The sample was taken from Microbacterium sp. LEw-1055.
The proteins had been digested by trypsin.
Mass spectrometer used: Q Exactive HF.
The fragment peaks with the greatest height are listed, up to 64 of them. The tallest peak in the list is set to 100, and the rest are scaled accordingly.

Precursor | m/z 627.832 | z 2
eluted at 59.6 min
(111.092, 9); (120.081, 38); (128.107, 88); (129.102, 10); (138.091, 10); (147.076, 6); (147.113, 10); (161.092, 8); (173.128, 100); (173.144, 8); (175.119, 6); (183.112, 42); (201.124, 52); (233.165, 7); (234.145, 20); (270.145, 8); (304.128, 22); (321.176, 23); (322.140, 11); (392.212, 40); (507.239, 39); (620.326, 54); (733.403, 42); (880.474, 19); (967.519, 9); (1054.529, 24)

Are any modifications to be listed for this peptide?
No.

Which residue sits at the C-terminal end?
Residue: lysine (K).

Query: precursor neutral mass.
Multiplying (m/z − 1.00728) by 2 gives a neutral mass of 1253.649 Da.

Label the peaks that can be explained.
120.08: immonium F | 129.10: y1-H2O | 147.11: y1 | 173.13: a2 | 183.11: b2-H2O | 201.12: b2 | 234.15: y2 | 270.15: b3-H2O | 304.13: internal-SSF-H2O | 321.18: y3 | 322.14: internal-SSF | 392.21: y4 | 507.24: y5 | 620.33: y6 | 733.40: y7 | 880.47: y8 | 967.52: y9 | 1054.53: y10

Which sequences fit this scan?
VTSSFILDASSK 99%

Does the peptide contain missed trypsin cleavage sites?
The peptide contains none.

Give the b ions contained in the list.
b2.

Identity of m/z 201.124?
The identity of the m/z 201.124 peak is b2: the first 2 residues (VT), charge 1+.

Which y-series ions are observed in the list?
y1, y2, y3, y4, y5, y6, y7, y8, y9 and y10.